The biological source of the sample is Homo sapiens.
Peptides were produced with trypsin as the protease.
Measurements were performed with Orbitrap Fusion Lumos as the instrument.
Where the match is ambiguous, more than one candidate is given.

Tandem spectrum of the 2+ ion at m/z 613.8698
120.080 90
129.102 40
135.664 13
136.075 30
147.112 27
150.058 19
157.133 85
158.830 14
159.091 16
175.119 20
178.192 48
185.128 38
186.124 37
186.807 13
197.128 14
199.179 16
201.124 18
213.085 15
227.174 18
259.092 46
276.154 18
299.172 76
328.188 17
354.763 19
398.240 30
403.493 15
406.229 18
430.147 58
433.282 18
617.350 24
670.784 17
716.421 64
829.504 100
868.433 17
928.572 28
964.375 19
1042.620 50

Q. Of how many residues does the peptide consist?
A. Residues: 11.

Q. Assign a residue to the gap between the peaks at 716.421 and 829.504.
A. The difference is 113.083, which corresponds to leucine or isoleucine (L/I), residue mass 113.084.

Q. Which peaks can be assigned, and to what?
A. 147.112 y1 +K, 276.154 y2 +E, 617.350 y5 +DLL, 716.421 y6 +V, 829.504 y7 +I, 928.572 y8 +V, 1042.620 y9 +N, 185.128 b2 +AL, 299.172 b3 +N, 398.240 b4 +V, 129.102 y1-H2O, 157.133 a2, 199.179 LL-CO internal, 227.174 LL internal, 328.188 IVD internal

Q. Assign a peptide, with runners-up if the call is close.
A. ALNVIVDLLEK
Confidence: 99%

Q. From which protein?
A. Secernin-3 (SCRN3, Q0VDG4), residues 126 to 136.

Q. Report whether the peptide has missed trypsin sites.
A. No, none.

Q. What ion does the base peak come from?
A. m/z 829.504 is y7: the last 7 residues (IVDLLEK), charge 1+.